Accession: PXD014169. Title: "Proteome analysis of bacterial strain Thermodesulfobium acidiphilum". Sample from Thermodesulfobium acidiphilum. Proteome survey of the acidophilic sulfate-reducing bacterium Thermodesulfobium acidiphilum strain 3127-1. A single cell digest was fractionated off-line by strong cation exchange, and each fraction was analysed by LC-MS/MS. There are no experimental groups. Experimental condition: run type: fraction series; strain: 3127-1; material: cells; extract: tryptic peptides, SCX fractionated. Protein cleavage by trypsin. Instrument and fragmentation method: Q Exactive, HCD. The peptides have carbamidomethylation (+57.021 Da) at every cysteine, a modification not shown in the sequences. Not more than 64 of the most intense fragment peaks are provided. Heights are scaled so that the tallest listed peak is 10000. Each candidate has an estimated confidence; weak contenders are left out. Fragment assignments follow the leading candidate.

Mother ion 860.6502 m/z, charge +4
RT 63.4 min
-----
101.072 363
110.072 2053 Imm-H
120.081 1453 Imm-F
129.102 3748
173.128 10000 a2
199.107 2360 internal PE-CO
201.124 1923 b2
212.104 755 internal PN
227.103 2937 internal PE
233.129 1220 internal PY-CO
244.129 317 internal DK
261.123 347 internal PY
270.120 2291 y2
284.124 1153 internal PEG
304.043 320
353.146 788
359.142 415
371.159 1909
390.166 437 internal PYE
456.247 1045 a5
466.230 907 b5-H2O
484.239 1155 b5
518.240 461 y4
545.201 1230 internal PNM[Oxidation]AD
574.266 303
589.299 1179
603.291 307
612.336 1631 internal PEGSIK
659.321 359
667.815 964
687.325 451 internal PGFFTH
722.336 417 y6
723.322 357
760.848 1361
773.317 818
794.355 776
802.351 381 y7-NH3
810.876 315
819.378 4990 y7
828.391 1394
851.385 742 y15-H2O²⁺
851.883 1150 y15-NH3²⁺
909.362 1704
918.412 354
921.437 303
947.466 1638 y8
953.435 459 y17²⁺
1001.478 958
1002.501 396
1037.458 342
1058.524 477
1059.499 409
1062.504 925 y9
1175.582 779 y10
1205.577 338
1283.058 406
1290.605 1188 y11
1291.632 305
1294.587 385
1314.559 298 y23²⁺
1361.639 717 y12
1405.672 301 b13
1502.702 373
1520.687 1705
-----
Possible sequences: {"TVPEGSIKPYEGFEADPNM[Oxidation]ADLDKPGFFTHN": "90%"}
Formula: C154H223N37O51S
Monoisotopic mass: 3438.5714 Da
Protein's organism: Thermodesulfobium acidiphilum
Specificity: one end was not made by the enzyme
Residues the ladder does not order: T1-V2, P3-G5, S6-K8, P9-F13, A15-M19, G26-F27, F28-T29, H30-N31